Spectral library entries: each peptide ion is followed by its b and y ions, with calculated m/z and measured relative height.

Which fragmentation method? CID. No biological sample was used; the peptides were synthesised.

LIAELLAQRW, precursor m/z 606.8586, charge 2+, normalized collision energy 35
205.097 : 13 "y1"
227.175 : 10 "b2"
298.213 : 6 "b3"
361.198 : 29 "y2"
427.255 : 13 "b4"
458.256 : 10 "y7^2"
489.257 : 39 "y3"
493.775 : 32 "y8^2"
504.814 : 100 "b9^2"
540.339 : 45 "b5"
550.317 : 35 "y9^2"
560.294 : 61 "y4"
653.423 : 52 "b6"
673.378 : 39 "y5"
724.460 : 29 "b7"
786.462 : 23 "y6"
852.519 : 23 "b8"
915.505 : 16 "y7"
986.542 : 35 "y8"
1008.620 : 77 "b9"
1099.626 : 6 "y9"

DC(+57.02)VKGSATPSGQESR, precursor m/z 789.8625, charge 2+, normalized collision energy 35
262.151 : 6 "y2"
276.065 : 7 "b2"
375.133 : 6 "b3"
391.194 : 3 "y3"
410.187 : 1 "b8^2"
431.207 : 1 "y8^2"
502.229 : 2 "b10^2"
503.228 : 2 "b4"
519.252 : 7 "y4"
530.740 : 2 "b11^2"
538.752 : 2 "y11^2"
560.250 : 6 "b5"
576.274 : 4 "y5"
602.799 : 28 "y12^2"
647.282 : 16 "b6"
652.334 : 9 "y13^2"
663.306 : 4 "y6"
702.807 : 4 "b14^2"
718.319 : 13 "b7"
732.349 : 68 "y14^2"
760.358 : 93 "y7"
819.367 : 16 "b8"
861.406 : 30 "y8"
916.419 : 2 "b9"
932.443 : 21 "y9"
1019.475 : 19 "y10"
1060.473 : 4 "b11"
1076.497 : 100 "y11"
1204.592 : 13 "y12"
1303.660 : 7 "y13"
1317.574 : 10 "b13"
1404.606 : 1 "b14"

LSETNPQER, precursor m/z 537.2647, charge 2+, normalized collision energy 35
175.119 : 4 "y1"
201.123 : 9 "b2"
265.140 : 2 "y4^2"
304.162 : 10 "y2"
330.166 : 5 "b3"
372.685 : 5 "y6^2"
431.214 : 11 "b4"
432.220 : 6 "y3"
437.207 : 10 "y7^2"
480.723 : 12 "y8^2"
529.273 : 100 "y4"
545.257 : 6 "b5"
643.316 : 28 "y5"
744.363 : 24 "y6"
770.368 : 2 "b7"
873.406 : 18 "y7"
899.411 : 5 "b8"
960.438 : 5 "y8"